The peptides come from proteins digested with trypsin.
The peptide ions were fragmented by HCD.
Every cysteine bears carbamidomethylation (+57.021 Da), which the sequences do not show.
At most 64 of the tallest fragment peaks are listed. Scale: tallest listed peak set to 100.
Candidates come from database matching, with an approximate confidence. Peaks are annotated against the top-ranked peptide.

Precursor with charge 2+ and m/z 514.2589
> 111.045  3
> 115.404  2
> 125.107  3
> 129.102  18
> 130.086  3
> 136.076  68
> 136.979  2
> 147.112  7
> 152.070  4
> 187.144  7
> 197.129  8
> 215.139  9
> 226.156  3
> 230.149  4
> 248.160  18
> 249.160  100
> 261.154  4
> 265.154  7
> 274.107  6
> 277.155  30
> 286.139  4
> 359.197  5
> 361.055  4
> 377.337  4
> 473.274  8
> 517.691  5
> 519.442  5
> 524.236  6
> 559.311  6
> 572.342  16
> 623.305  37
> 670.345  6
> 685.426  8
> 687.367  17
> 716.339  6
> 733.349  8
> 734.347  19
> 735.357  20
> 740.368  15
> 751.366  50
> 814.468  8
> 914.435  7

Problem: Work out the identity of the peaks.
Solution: 249.160 is a2, 136.076 is imm Y, 751.366 is y6, 623.305 is y5, 277.155 is b2, 734.347 is y6-NH3, 248.160 is y2, 129.102 is y1-H2O, 687.367 is y6-CH4SO, 733.349 is y6-H2O, 147.112 is y1, 914.435 is y7, 559.311 is y5-CH4SO, 524.236 is y4, 359.197 is y3-H2O, 230.149 is y2-H2O, 130.086 is y1-NH3

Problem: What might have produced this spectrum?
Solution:
* LYQVM[Oxidation]ETK: 0.99